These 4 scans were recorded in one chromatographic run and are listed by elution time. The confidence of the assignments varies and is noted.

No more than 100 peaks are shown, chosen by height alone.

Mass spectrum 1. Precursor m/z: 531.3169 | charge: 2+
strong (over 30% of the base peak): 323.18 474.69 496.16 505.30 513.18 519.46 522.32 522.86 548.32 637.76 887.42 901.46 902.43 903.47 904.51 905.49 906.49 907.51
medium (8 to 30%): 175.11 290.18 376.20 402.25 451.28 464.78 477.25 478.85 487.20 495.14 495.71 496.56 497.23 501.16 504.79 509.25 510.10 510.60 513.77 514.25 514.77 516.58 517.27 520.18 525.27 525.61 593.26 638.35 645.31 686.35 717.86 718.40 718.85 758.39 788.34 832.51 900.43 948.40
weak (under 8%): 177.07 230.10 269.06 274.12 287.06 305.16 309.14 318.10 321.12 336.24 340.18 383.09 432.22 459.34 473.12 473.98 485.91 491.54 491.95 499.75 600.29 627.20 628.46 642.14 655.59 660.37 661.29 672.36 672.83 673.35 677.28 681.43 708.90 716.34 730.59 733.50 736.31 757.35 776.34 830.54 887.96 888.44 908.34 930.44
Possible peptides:
* (tmtpro)-ATAPLER (75%)
* other (25%)
Matched peaks:
parent-H2O++	522.32
b6+	887.42
b3+	548.32
y4+	514.25
b4+	645.31
y6+	686.35
b1+	376.20
b5+	758.39
y1+	175.11
b2+	477.25
y2-NH3+	287.06

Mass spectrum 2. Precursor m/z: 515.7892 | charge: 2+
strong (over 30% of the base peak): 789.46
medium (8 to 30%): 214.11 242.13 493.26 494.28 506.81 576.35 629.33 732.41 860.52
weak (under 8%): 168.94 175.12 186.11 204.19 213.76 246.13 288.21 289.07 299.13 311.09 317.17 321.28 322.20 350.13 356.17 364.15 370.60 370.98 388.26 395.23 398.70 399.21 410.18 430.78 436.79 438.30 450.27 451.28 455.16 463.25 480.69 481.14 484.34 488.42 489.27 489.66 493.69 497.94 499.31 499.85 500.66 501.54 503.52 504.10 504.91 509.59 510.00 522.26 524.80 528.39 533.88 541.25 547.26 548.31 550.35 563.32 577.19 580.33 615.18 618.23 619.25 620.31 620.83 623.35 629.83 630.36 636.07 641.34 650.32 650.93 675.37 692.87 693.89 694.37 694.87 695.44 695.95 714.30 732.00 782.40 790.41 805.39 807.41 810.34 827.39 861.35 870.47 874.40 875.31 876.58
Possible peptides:
* (tmtpro)-HSANAAR (35%)
* other (65%)
Matched peaks:
parent-H2O++	506.81
y3-H2O+	299.13
y3+	317.17
b4+	714.30
y2+	246.13

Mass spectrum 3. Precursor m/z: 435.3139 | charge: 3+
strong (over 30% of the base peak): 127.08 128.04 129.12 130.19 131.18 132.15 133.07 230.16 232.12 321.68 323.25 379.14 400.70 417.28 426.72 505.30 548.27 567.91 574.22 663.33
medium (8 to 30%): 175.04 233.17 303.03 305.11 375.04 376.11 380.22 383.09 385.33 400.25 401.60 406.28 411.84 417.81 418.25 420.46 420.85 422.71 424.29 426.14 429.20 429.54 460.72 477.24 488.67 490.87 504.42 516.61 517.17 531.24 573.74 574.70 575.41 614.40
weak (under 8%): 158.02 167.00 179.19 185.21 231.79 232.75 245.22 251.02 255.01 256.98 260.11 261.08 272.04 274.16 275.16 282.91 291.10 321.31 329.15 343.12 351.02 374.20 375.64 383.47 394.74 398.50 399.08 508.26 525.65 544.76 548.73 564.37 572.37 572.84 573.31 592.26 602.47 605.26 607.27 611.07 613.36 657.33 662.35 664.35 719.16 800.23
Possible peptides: no peptide assigned

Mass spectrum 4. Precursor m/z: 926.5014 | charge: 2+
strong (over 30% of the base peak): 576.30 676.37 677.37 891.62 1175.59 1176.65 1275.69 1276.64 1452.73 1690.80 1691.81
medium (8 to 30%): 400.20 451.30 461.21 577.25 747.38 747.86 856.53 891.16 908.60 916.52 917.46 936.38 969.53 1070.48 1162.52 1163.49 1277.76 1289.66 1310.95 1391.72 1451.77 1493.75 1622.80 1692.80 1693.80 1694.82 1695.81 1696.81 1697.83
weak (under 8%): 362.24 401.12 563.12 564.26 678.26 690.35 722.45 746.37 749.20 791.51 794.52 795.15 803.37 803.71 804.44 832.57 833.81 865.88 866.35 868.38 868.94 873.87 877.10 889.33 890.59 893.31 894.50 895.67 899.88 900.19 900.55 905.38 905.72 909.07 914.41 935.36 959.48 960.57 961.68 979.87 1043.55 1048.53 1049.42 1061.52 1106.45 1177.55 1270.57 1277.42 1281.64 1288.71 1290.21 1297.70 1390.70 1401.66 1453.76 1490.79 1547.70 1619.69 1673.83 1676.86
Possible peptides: unknown

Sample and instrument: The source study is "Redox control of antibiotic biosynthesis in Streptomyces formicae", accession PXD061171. Derived from Streptomyces formicae. Conditions of this sample: material: whole-cell biomass; medium: SFM agar; time: 5 days growth. Enzyme: trypsin. Acquired on Orbitrap Eclipse with CID. Fragment masses are of low resolution, good to about 0.5 m/z.